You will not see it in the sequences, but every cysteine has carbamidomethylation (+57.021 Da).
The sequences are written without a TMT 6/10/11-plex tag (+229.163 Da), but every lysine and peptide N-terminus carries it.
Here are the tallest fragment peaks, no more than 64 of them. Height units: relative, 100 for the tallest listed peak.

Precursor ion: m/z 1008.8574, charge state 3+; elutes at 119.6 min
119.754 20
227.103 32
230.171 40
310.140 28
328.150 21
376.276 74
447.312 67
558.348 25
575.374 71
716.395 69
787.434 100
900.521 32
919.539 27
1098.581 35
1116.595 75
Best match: AACLAALSEPETLTDFWSSAVQAK - 90%
Source protein: Ubiquitin carboxyl-terminal hydrolase (usp5, Q1MT86); Position in protein: 529-552; Species: Danio rerio; Order taken from the database: A1-A5, S8-E9, P10-W17, S18-V21
Peaks accounted for:
376.28,y1+
447.31,y2+
575.37,y3+
919.54,y7+
716.40,b5+
787.43,b6+
900.52,b7+
1116.60,b9+
558.35,y3-NH3+
1098.58,b9-H2O+
227.10,int. EP
310.14,int. PET-H2O
328.15,int. PET
230.17,intact tag

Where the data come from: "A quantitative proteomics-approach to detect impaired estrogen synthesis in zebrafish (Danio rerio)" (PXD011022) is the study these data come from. The sample derives from Danio rerio. Sample details: material: testis; time: 21 days exposure. The protease used was trypsin. Instrument = Q Exactive.